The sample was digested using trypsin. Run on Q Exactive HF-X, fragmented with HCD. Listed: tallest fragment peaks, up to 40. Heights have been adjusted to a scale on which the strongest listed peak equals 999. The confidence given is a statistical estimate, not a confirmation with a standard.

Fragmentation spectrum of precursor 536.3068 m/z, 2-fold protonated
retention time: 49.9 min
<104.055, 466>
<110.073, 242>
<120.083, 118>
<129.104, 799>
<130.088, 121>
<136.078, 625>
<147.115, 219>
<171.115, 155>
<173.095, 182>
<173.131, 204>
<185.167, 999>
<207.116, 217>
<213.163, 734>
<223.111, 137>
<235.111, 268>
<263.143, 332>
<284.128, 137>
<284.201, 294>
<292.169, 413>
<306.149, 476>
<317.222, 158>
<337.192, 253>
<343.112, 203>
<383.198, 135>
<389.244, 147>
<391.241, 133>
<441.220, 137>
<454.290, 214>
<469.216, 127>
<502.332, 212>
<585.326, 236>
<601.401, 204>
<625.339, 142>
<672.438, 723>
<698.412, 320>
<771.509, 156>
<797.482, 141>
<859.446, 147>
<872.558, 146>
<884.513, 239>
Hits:
1) VLAYAYKPF	high, 99%
Calculated monoisotopic mass: 1070.5801 Da | Precursor error: +17.7 ppm | Bonds covered: 5 of 8
Fragment matches: a2+ at 185.17, b2+ at 213.16, immonium Y at 136.08, internal AYA at 306.15, y2+ at 263.14, b3+ at 284.20, y7+ at 859.45, y5+ at 625.34, y3+ at 391.24, internal AYAY at 469.22, immonium F at 120.08